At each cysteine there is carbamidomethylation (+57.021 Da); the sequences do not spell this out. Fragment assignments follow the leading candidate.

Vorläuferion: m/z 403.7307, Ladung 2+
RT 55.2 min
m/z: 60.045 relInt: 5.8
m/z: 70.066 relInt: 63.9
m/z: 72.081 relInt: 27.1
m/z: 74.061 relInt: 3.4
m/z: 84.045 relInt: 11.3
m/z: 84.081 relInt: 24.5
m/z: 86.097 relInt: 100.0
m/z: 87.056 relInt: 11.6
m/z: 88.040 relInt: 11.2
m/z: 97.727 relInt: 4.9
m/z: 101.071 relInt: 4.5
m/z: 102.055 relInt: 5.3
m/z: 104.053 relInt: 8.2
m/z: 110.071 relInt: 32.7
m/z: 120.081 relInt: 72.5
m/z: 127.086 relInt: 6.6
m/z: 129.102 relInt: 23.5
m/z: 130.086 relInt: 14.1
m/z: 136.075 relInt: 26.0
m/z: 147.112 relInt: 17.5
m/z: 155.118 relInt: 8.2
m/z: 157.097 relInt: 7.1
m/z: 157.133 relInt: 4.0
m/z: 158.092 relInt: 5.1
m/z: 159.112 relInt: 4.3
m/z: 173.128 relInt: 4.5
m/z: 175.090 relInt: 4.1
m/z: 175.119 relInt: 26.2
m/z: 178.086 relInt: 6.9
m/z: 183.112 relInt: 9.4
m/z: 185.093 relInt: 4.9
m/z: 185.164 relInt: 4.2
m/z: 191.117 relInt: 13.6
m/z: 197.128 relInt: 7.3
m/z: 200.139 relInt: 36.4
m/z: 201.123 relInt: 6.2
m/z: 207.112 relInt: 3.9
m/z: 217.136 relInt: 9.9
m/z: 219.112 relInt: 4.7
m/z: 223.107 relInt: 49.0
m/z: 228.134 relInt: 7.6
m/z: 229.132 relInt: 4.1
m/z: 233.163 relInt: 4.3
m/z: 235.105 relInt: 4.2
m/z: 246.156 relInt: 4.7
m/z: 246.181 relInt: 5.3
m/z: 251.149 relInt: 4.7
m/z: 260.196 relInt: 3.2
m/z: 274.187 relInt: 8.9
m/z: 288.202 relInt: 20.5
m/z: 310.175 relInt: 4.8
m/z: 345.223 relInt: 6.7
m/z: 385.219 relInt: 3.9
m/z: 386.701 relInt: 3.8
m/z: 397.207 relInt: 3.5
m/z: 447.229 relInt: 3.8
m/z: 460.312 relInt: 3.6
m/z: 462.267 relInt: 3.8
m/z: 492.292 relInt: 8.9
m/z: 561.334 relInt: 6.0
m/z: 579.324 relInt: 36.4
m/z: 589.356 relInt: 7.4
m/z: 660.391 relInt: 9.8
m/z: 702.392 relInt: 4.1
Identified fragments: 60.05 immonium S, 72.08 immonium V, 86.10 immonium L/I, 87.06 a1, 120.08 immonium F, 158.09 y1-17, 175.12 y1, 200.14 a2, 228.13 b2, 229.13 y2-17, 246.16 y2, 345.22 y3, 492.29 y4, 579.32 y5
First choice: NLSFVAR
Estimated probability: 0.98
Molecular formula: C36H59N11O10
Explained intensity: 41%
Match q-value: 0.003
Observed mass: 805.447 Da
Order not fixed by the main ion series: N1-L2

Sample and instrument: The sample originates from Mus musculus. The sample: material: whole brain; genotype: microglia-specific Grb2 knockout (Cx3cr1-Cre Grb2 fl/fl); health: hydrocephalus. The sample was digested using trypsin. MS2 spectra: HCD, acquired on Q Exactive Plus.